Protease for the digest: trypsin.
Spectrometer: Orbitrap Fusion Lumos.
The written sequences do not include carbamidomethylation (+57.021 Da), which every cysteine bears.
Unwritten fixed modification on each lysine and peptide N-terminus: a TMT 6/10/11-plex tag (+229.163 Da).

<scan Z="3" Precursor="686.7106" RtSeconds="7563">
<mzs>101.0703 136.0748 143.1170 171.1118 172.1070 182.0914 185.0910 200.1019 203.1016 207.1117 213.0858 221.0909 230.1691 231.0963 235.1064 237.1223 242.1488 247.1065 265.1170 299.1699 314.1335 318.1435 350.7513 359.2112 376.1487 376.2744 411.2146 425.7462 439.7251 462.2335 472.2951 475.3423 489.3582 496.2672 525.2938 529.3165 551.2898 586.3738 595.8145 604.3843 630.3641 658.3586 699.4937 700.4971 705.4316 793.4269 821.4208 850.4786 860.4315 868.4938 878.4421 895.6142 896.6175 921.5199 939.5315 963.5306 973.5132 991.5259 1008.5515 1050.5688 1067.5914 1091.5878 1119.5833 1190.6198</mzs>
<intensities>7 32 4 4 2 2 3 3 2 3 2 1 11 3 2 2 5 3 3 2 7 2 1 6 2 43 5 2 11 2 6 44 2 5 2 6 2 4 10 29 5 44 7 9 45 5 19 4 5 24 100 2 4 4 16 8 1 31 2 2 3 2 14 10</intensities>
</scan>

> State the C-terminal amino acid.
Residue: lysine (K).

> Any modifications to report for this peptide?
No, none.

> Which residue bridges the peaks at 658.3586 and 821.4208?
It works out to 163.0622, which fits tyrosine (Y) (residue mass 163.0633).

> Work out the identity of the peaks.
878.4421: b(6), 705.4316: y(4), 475.3423: y(2), 658.3586: b(4), 376.2744: y(1), 136.0748: Y immonium, 991.5259: b(7), 604.3843: y(3), 868.4938: y(5), 821.4208: b(5), 939.5315: y(6), 1119.5833: b(8), 230.1691: cleaved tag, 1190.6198: b(9), 963.5306: a(7), 101.0703: Q immonium, 529.3165: b(3), 359.2112: b(1), 472.2951: b(2), 242.1488: int. LQ, 860.4315: b(6)-H2O, 630.3641: a(4), 793.4269: a(5), 850.4786: y(5)-H2O, 586.3738: y(3)-H2O, 143.1170: int. LG-CO, 921.5199: y(6)-H2O, 171.1118: int. LG, 247.1065: int. YT-H2O, 231.0963: int. TE, 265.1170: int. YT, 200.1019: int. QA, 1067.5914: y(7), 207.1117: int. AY-CO, 172.1070: int. QA-CO, 299.1699: int. GLQ, 213.0858: int. TE-H2O, 203.1016: int. TE-CO, 237.1223: int. YT-CO, 1091.5878: a(8), 1050.5688: y(7)-NH3, 235.1064: int. AY, 425.7462: y(5)-H2O 2+, 525.2938: y(7)-H2O 2+, 462.2335: int. YGLQ, 221.0909: int. YG, 973.5132: b(7)-H2O

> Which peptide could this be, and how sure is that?
ELGEYGLQAYTEVK
P(correct): 99%